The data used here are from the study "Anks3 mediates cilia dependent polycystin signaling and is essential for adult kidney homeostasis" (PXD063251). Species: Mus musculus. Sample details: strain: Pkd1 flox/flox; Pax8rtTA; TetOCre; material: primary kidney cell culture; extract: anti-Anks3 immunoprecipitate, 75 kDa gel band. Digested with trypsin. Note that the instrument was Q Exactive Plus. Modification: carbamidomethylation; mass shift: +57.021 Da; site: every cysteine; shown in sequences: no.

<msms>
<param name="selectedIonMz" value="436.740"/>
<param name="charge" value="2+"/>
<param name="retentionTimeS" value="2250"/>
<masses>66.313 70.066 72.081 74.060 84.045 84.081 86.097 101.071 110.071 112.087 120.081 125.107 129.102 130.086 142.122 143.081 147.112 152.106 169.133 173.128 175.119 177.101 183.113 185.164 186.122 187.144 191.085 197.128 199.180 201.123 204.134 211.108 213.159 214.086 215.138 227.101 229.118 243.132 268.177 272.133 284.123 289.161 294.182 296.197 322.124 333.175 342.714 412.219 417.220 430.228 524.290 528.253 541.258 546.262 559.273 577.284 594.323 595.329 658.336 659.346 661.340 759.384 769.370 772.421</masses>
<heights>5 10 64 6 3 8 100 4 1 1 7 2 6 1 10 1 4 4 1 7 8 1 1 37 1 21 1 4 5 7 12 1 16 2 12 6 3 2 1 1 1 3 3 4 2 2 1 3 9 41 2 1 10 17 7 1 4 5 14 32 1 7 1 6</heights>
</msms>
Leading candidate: LTVEPEGK, 0.99
Elemental formula: C38H65N9O14 | Calculated monoisotopic mass: 871.4651 Da | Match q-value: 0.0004
Explained peaks: 147.112 y1+, 204.134 y2+, 333.175 y3+, 430.228 y4+, 559.273 y5+, 658.336 y6+, 759.384 y7+, 215.138 b2+, 129.102 y1-H2O+, 130.086 y1-NH3+, 186.122 y2-H2O+, 412.219 y4-H2O+, 541.258 y5-H2O+, 197.128 b2-H2O+, 296.197 b3-H2O+, 187.144 a2+, 173.128 int(TV-CO), 183.113 int(TV-H2O), 201.123 int(TV), 211.108 int(VE-H2O), 227.101 int(EP), 229.118 int(VE), 284.123 int(PEG), 70.066 imm. P, 72.081 imm. V, 74.060 imm. T, 84.045 imm. E-H2O, 84.081 imm. K-NH3, 86.097 imm. L/I